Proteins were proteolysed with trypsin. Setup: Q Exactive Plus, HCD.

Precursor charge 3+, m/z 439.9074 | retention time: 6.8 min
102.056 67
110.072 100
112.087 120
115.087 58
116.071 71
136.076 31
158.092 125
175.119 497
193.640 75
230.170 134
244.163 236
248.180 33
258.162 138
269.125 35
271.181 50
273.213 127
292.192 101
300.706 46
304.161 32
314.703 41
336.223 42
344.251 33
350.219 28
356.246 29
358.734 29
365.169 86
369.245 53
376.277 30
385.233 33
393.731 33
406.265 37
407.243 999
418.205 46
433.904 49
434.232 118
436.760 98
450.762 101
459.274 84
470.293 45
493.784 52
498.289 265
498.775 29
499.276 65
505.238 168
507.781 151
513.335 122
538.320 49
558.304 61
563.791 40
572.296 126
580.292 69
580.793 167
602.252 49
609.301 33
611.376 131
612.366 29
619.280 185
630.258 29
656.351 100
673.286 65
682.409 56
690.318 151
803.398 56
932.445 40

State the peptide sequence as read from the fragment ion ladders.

Neutral mass 1316.700 Da (precursor m/z 439.9074, 3+).

The y series is read from the C-terminus and starts from water plus a proton (19.018):
y1 175.119: +156.101 = R
y2 304.161: +129.042 = E
y3 418.205: +114.044 = N
y4 505.238: +87.033 = S
y5 619.280: +114.042 = N
y6 690.318: +71.038 = A
y7 803.398: +113.080 = L/I
y8 932.445: +129.047 = E
Step from the last y ion to MH+: 385.26 = R with the terminal +229.16

Match = [+229.1629]-REIANSNER, mass (calc.) = 1316.700 Da. The mass differences alone cannot distinguish L from I.

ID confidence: confident
Matched peaks:
y1: 175.119
y2: 304.161
y3: 418.205
y4: 505.238
y5: 619.280
y6: 690.318
y7: 803.398
y8: 932.445
b1 2+: 193.640
b2 2+: 258.162
b3 2+: 314.703
b4 2+: 350.219
b5 2+: 407.243
b6 2+: 450.762
b7 2+: 507.781
b8 2+: 572.296
y1-NH3: 158.092
y5-NH3: 602.252
y6-NH3: 673.286
b2-NH3: 498.289
b3-NH3: 611.376
b4-NH3: 682.409
b7-H2O 2+: 498.775
b8-NH3 2+: 563.791
precursor-H2O 3+: 433.904
precursor-NH3 3+: 434.232
imm E: 102.056
imm R-NH3: 112.087
whole tag: 230.170